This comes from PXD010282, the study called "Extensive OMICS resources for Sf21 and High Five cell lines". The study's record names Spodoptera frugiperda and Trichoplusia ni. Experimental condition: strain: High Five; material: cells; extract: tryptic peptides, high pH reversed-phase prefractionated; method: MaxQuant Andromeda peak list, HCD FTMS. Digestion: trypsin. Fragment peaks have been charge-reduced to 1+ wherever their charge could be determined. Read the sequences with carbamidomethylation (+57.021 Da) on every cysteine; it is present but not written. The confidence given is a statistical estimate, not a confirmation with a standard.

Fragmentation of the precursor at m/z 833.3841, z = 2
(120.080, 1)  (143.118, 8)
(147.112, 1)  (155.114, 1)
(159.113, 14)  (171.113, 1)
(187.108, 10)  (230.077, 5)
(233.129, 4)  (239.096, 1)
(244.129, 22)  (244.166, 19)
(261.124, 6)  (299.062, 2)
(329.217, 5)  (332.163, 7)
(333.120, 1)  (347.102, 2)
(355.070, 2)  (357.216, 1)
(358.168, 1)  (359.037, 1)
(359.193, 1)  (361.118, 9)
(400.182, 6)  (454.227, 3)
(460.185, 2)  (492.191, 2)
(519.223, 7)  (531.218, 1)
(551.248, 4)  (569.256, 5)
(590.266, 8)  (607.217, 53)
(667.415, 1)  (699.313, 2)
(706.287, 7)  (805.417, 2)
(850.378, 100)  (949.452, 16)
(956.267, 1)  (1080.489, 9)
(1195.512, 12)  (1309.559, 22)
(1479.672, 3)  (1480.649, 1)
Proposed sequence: SVGINDMVPYACDPK
Match probability: 0.99
Modified residues: only the fixed ones; Formula: C71H112N18O24S2; Share of listed intensity explained: 93%; Cleavages seen: 12 of 14; Protein match: Hydroxysteroid dehydrogenase-like protein 2 (LOC113494723, A0A7E5VKX6); Protein positions: 253-267; Stretches of unproven order: S1-V2, P9-Y10
Identified fragments: 850.378 y(7) | 607.217 internal-PYACD | 1309.559 y(11) | 244.129 b(3) | 244.166 y(2) | 949.452 y(8) | 159.113 a(2) | 1195.512 y(10) | 187.108 b(2) | 1080.489 y(9) | 361.118 internal-NDM | 590.266 y(5) | 143.118 internal-GI-28 | 332.163 internal-PYA | 519.223 y(4) | 261.124 internal-PY | 400.182 internal-GIND | 230.077 internal-ND | 569.256 b(6)-17 | 329.217 a(4) | 233.129 internal-PY-28 | 454.227 b(5)-17 | 1479.672 y(13) | 492.191 internal-PYAC | 460.185 internal-NDMV | 347.102 internal-ACD | 699.313 b(7)-18 | 359.193 y(3) | 357.216 b(4) | 147.112 y(1) | 171.113 internal-GI